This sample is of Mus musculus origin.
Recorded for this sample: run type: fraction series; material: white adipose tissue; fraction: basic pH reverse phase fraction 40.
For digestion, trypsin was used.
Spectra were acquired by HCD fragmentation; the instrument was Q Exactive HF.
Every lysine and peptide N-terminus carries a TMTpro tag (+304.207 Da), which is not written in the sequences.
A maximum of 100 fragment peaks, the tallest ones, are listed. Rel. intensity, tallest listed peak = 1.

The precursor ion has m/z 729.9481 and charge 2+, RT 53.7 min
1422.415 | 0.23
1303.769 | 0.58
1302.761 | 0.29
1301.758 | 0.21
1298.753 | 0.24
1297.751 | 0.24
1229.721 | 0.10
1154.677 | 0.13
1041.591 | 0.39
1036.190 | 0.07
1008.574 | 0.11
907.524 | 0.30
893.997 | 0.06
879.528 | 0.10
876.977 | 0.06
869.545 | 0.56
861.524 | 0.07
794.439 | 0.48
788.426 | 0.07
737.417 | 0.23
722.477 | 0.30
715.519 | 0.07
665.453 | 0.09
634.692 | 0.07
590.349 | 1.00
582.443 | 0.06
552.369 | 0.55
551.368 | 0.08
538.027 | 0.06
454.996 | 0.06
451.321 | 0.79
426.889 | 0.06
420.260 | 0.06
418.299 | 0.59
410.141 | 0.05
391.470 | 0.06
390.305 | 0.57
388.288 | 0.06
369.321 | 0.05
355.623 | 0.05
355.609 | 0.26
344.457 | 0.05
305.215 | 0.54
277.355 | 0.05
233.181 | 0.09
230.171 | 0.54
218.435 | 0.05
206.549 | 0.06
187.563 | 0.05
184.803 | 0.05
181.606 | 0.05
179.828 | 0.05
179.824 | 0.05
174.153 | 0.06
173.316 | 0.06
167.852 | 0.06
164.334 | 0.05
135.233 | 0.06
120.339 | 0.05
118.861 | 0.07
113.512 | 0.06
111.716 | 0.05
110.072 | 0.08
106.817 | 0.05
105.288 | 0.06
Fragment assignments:
451.321  y1 +K
552.369  y2 +T
665.453  y3 +L
722.477  y4 +G
869.545  y5 +F
1041.591  y7 +GD
418.299  b1 +I
590.349  b3 +GD
737.417  b4 +F
794.439  b5 +G
907.524  b6 +L
1008.574  b7 +T
390.305  a1
879.528  a6
305.215  cleaved tag
Ranking: {"IGDFGLTK": "99%"}
PTMs: only the fixed ones
Calculated mass: 1457.8739 Da
Intensity explained: 56%
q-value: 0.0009
Observed mass: 1457.882 Da
Residues whose order the peaks leave open: G2-D3